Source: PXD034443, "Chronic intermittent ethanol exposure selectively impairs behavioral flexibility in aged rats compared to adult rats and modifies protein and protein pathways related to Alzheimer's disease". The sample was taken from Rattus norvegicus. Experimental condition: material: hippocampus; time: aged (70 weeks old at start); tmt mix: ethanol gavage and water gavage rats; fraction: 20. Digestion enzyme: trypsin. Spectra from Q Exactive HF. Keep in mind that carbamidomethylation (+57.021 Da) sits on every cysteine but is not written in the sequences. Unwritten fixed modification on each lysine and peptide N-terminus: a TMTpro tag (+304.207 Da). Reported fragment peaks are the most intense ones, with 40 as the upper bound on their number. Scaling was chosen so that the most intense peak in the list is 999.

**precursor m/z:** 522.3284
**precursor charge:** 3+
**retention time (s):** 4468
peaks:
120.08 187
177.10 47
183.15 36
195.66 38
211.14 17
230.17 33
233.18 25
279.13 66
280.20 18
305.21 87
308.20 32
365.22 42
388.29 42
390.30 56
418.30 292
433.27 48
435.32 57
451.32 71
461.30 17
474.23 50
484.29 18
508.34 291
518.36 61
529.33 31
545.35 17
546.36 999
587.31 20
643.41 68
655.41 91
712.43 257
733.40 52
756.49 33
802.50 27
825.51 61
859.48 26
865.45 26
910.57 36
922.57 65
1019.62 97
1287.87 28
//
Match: IQPPLGFGK (confidence 0.99)
Modifications: only the fixed ones
Calculated monoisotopic mass: 1563.9634 Da
Error: -0.0 ppm
Order taken from the database: none
Fragment assignments: 451.32 is y1; 508.34 is y2; 655.41 is y3; 712.43 is y4; 825.51 is y5; 922.57 is y6; 1019.62 is y7; 418.30 is b1; 546.36 is b2; 643.41 is b3; 910.57 is b6; 529.33 is b2-NH3; 390.30 is a1; 518.36 is a2; 183.15 is PL-CO internal; 211.14 is PL internal; 308.20 is PPL internal; 365.22 is PPLG internal; 120.08 is imm. F; 305.21 is whole tag